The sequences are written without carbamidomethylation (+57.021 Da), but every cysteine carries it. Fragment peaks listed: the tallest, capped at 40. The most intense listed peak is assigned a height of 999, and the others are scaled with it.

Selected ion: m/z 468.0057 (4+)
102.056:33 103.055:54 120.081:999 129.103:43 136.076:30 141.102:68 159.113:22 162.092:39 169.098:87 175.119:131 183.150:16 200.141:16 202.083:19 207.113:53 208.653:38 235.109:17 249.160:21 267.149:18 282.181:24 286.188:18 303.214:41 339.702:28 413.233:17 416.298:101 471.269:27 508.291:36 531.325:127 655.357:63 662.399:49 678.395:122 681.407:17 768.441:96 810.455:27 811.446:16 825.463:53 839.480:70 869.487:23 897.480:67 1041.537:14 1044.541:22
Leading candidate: FSNLRPLSEFFDIKR
Match confidence: confident, 99%
Modified residues: none | Elemental formula: C87H133N23O23 | Calculated monoisotopic mass: 1867.9945 Da | Precursor mass error: -0.4 ppm | Bond coverage: 8 of 14 | Protein: PRA1 family protein (NCU11237, A7UW49) | Position in protein: 33-47 | Taxon: Neurospora crassa
What each peak is:
102.056: imm. E
120.081: imm. F
175.119: y1
200.141: y3-NH3++
202.083: SN internal
207.113: a2
208.653: y3++
235.109: b2
286.188: y2-NH3
303.214: y2
339.702: y5++
413.233: y6++
416.298: y3
471.269: SNLR internal
531.325: y4
678.395: y5
810.455: b7-H2O
811.446: b7-NH3
825.463: y6
1041.537: y8
1044.541: b9

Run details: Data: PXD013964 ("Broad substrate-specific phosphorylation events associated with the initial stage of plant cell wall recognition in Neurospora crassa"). The sample under study is from Neurospora crassa. The sample: strain: FGSC 2489; genotype: wild type; medium: Vogel's salts, pre-grown on 2% sucrose; treatment: D-galacturonic acid + L-rhamnose; dose: 1 mM each; time: 2 minute. Proteolysis: trypsin. Spectrometer: Q Exactive.